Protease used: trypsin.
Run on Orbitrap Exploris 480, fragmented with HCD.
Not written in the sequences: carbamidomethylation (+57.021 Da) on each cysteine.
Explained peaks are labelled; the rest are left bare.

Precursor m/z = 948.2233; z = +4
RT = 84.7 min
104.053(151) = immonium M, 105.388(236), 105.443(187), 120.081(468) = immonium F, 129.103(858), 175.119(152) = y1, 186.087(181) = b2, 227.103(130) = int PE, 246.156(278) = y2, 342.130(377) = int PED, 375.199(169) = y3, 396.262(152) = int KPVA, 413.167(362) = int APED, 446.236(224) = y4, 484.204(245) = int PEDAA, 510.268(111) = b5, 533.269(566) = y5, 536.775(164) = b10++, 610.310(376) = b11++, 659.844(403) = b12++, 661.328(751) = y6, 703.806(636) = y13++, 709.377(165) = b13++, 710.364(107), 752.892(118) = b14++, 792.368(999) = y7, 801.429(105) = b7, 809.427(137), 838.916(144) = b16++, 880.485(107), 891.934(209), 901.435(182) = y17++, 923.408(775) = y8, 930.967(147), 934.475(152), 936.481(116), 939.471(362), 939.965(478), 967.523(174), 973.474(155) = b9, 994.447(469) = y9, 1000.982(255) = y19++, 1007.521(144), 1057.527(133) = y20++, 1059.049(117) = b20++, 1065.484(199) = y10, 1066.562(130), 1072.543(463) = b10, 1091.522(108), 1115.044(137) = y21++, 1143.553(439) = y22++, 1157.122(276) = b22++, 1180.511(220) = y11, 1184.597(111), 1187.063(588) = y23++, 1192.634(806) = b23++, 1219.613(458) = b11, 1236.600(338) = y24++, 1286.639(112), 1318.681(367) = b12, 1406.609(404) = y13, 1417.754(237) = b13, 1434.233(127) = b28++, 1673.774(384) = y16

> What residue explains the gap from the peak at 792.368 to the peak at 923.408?
A gap of 131.040 fits methionine (M), residue mass 131.040.

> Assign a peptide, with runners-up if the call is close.
* GQNPIKYGDVFVVSGDLAQKPVAPEDAAMMQSAEAR - 99%

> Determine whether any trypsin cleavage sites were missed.
Missed cleavage count: 1; located after K6.